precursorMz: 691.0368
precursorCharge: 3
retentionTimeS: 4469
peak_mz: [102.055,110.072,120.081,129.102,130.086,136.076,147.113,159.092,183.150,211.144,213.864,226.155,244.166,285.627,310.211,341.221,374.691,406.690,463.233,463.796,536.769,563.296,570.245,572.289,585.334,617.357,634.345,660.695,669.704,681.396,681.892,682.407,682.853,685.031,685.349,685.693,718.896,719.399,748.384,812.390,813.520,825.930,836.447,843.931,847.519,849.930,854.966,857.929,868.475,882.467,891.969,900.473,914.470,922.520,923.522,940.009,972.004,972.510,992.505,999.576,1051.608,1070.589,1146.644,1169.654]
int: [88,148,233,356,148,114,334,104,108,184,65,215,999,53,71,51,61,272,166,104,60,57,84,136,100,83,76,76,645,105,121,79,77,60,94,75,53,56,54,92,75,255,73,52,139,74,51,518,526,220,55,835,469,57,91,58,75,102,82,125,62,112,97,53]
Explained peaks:
147.11,y1+ +K
244.17,y2+ +P
999.58,y8+
1146.64,y9+ +F
570.25,b4+
285.63,b4++
406.69,b6++ +LE
463.23,b7++ +L
536.77,b8++ +F
857.93,b13++
914.47,b14++ +I
129.10,y1-H2O+
130.09,y1-NH3+
226.16,y2-H2O+
669.70,p-CH4SO+++
685.03,p-H2O+++
102.06,immonium E
110.07,immonium H
120.08,immonium F
159.09,immonium W
Ranking:
1) M(+15.99)REHLELFWSRVNIPK 0.90
Modified residues: oxidation on M1
Molecular formula: C94H147N27O24S

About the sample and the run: Biological source: Mus musculus. Sample details: strain: C57BL/10J; extract: SDS lysate, MED FASP LysC and trypsin digest. Protein cleavage by trypsin. The instrument in this experiment was Q Exactive HF; ions were fragmented by HCD.